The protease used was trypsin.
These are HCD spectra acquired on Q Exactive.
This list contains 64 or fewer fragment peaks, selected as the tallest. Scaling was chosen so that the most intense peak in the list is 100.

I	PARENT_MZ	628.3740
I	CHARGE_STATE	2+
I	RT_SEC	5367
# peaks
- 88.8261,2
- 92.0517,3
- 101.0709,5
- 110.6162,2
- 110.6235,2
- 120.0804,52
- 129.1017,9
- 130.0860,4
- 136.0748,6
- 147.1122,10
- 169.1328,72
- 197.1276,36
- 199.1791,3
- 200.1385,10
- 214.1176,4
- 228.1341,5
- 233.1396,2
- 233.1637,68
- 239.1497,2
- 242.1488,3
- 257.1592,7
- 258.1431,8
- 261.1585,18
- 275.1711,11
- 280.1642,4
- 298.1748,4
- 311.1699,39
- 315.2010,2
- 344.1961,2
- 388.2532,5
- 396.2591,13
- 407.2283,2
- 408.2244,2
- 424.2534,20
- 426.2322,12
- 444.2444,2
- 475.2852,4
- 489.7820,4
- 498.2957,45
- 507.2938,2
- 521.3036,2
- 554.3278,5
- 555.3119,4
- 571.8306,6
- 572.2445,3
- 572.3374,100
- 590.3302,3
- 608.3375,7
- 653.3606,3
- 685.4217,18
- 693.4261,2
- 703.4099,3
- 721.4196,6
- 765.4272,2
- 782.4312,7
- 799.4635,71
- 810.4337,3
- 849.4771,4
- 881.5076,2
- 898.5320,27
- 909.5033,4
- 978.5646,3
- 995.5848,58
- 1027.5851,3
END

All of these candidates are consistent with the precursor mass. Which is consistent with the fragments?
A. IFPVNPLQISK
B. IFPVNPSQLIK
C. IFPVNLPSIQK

C, sequence IFPVNLPSIQK. Looking at matched b and y ions, we get 10 for A, 8 for B and 12 for C.

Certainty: 0.99
Fragment ions:
ion	m/z
immonium Q	101.0709
immonium F	120.0804
y1-H2O	129.1017
y1-NH3	130.0860
y1	147.1122
int. PV-CO	169.1328
int. PV	197.1276
int. NL-CO	200.1385
int. VN	214.1176
int. NL	228.1341
a2	233.1637
int. IQ	242.1488
y2-H2O	257.1592
y2-NH3	258.1431
b2	261.1585
y2	275.1711
int. LPS-H2O	280.1642
int. LPS	298.1748
int. PVN	311.1699
int. FPV	344.1961
y3	388.2532
int. PVNL	424.2534
int. PSIQ	426.2322
y4	475.2852
y9-NH3²⁺	489.7820
y9²⁺	498.2957
int. PVNLP	521.3036
y5-H2O	554.3278
y5-NH3	555.3119
y10²⁺	571.8306
y5	572.3374
int. PVNLPS	608.3375
y6	685.4217
y7-NH3	782.4312
y7	799.4635
y8-NH3	881.5076
y8	898.5320
y9-NH3	978.5646
y9	995.5848